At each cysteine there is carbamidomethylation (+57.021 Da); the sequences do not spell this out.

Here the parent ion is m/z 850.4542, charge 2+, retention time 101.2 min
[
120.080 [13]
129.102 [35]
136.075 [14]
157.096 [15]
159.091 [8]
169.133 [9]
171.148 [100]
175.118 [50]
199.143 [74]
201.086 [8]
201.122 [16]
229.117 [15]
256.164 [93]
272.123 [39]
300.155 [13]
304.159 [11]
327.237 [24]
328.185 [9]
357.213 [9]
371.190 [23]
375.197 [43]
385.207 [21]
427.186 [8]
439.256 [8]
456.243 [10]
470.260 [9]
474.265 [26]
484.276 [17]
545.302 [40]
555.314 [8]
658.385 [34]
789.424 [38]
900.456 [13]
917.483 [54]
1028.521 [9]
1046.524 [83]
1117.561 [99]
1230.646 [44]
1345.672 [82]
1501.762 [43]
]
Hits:
1. VVGVDLAEQMLAVAER - near certain, 99%
PTMs: none
Elemental formula: C73H126N20O24S
Theoretical neutral mass: 1698.8975 Da
Share of listed intensity explained: 90%
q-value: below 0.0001
From protein: Putative Ubiquinone/menaquinone biosynthesis methyltransferase UbiE (NITMOv2_4119, A0A0K2GHU6)
Protein positions: 79-94
Precursor neutral mass: 1698.894 Da
Ions assigned: [(129.102, "internal VG-CO"), (157.096, "internal VG"), (171.148, "a2"), (175.118, "y1"), (199.143, "b2"), (201.086, "internal AE"), (201.122, "internal DL-CO"), (229.117, "internal DL"), (256.164, "b3"), (272.123, "internal GVD"), (300.155, "internal DLA"), (304.159, "y2"), (328.185, "internal VDL"), (371.190, "internal VGVD"), (375.197, "y3"), (385.207, "internal GVDL"), (470.260, "b5"), (474.265, "y4"), (545.302, "y5"), (658.385, "y6"), (789.424, "y7"), (900.456, "y8-NH3"), (917.483, "y8"), (1028.521, "y9-H2O"), (1046.524, "y9"), (1117.561, "y10"), (1230.646, "y11"), (1345.672, "y12"), (1501.762, "y14")]

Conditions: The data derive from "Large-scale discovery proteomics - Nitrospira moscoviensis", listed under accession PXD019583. Taxonomy: Nitrospira moscoviensis. Recorded for this sample: run type: fraction series; strain: M-1; genome: NZ_CP011801.1; material: cells; medium: NOB mineral salts medium with nitrite; setting: membrane bioreactor, steady state; extract: soluble protein fraction, high pH reversed-phase fractionated; fraction: high pH fraction 6. The enzyme used for digestion was trypsin. The data come from Q Exactive.